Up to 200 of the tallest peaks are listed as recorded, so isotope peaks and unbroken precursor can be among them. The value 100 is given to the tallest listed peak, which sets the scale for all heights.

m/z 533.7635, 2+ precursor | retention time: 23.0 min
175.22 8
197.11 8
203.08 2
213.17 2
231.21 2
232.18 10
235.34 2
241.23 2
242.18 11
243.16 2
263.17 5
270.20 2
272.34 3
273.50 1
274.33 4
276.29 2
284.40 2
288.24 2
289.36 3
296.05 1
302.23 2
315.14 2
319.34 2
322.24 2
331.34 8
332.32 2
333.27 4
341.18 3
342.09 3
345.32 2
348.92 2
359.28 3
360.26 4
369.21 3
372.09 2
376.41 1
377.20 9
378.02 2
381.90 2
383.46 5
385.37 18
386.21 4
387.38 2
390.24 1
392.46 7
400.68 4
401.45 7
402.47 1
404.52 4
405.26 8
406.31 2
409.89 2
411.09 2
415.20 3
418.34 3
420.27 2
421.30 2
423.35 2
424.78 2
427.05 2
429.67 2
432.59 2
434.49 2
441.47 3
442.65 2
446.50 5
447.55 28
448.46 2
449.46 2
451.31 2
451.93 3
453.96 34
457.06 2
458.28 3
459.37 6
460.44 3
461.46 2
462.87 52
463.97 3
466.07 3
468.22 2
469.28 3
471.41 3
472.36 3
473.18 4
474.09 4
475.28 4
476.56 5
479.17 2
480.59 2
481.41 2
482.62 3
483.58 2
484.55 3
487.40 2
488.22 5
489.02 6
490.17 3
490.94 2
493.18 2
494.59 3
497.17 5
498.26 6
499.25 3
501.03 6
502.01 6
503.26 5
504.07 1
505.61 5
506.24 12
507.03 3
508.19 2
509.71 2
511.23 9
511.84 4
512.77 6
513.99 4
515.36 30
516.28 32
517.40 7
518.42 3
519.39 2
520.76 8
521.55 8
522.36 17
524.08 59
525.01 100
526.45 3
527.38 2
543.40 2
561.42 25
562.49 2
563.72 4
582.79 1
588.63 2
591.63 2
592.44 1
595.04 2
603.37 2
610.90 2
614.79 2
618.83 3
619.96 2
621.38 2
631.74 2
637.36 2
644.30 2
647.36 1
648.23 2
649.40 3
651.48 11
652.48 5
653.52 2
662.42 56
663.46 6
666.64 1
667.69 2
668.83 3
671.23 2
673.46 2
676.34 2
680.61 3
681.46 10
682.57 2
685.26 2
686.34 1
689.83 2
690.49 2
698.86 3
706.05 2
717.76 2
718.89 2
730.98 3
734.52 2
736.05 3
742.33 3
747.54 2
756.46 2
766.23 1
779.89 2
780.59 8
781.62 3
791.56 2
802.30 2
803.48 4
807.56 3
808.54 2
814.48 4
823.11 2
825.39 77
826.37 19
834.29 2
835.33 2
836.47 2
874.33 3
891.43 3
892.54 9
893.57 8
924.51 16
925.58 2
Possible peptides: {"AAVYTDDGVR": 0.99}
Modifications: none
Formula: C45H71N13O17
Monoisotopic mass: 1065.5091 Da
Share of listed intensity explained: 40%
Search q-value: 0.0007
Neutral mass: 1065.512 Da
Explained peaks: 175.22 is y1, 242.18 is b3, 274.33 is y2, 331.34 is y3, 377.20 is a4, 405.26 is b4, 406.31 is b4 iso1, 453.96 is y8-H2O²⁺, 462.87 is y8²⁺, 506.24 is b5, 525.01 is precursor-H2O²⁺, 561.42 is y5, 562.49 is y5 iso1, 621.38 is b6, 662.42 is y6, 663.46 is y6 iso1, 825.39 is y7, 826.37 is y7 iso1, 892.54 is b9, 924.51 is y8, 925.58 is y8 iso1

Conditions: Species: Magallana gigas. Recorded for this sample: material: gill mitochondria. Cleavage enzyme: trypsin. Note that fragmentation was by CID. Fragments were measured at unit resolution, so match them within 0.5 m/z.